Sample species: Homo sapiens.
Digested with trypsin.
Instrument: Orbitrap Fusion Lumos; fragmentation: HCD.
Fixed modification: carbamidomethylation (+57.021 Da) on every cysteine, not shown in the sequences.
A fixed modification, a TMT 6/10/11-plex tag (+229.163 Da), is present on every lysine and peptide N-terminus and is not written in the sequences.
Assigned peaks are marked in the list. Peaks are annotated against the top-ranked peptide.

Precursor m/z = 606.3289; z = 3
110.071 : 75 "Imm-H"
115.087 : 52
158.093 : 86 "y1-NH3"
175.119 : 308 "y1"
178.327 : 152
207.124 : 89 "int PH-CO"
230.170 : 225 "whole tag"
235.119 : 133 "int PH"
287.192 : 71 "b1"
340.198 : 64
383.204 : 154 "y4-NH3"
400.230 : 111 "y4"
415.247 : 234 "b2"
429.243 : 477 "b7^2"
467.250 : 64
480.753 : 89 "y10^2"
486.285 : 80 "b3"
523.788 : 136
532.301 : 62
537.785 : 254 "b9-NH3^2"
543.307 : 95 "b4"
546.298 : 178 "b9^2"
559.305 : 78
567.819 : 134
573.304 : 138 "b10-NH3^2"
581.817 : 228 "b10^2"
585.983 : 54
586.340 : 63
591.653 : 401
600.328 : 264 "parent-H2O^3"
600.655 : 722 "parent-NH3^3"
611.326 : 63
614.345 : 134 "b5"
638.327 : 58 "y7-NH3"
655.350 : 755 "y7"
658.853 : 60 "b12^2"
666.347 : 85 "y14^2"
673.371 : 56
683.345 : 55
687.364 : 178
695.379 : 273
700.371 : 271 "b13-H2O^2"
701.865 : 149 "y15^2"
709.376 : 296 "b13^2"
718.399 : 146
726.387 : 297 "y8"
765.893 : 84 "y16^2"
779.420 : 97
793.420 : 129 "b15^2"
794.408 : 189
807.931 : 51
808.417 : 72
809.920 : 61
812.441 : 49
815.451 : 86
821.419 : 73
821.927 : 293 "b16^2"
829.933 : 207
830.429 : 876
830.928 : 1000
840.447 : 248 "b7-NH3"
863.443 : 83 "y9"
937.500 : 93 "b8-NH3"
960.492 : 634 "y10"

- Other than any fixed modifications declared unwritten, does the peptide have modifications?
  No, nothing to report.

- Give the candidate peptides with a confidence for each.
  GQAGASRPHAPGTPAGR [firm, 99%]

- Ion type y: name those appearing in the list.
  y1, y4, y7, y8, y9, y10, y14, y15 and y16.

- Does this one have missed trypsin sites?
  Count: 0.

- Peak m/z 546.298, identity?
  m/z 546.298 is assigned as b9^2, that is, the first 9 residues (GQAGASRPH), charge 2+.

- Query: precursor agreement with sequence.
  m/z (calc) = 606.3291; error = -0.4 ppm.